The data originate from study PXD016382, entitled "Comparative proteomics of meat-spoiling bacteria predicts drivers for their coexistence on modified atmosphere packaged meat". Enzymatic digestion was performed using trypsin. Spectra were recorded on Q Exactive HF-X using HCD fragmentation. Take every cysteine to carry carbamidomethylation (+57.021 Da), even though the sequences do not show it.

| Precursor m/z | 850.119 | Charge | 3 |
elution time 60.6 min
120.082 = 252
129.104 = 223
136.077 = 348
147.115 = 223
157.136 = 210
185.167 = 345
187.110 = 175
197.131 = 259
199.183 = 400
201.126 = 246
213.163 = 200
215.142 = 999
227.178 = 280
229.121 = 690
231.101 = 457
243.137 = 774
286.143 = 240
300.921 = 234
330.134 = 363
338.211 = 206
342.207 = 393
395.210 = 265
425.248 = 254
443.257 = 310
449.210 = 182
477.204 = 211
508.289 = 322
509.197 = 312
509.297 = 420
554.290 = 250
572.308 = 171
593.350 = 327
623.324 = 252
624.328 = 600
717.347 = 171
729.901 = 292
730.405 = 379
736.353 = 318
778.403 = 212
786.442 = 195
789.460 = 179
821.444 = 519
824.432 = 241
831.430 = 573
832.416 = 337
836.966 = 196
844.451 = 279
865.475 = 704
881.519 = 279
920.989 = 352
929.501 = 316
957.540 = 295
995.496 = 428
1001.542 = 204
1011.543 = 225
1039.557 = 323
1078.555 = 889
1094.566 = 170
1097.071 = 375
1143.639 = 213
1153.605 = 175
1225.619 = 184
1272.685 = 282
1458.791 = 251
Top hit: ELLDGYQGTISVESVLNHGTIFR (prob. 99%)
Chemical formula: C113H178N30O37 | Share of listed intensity explained: 40% | Backbone bonds with an ion: 14 of 22 | Order taken from the database: E1-L2, G5-Y6, S11-V12, S14-V15, G19-R23
Interpreted peaks:
593.350,y5
730.405,y6
844.451,y7
957.540,y8
1143.639,y10
1272.685,y11
1458.791,y13
729.901,y13²⁺
786.442,y14²⁺
836.966,y15²⁺
865.475,y16²⁺
929.501,y17²⁺
1039.557,y19²⁺
1097.071,y20²⁺
1153.605,y21²⁺
243.137,b2
920.989,y17-NH3²⁺
338.211,b3-H2O
215.142,a2
286.143,internal-LDG
342.207,internal-LLD
449.210,internal-LDGY
120.082,imm(F)
136.077,imm(Y)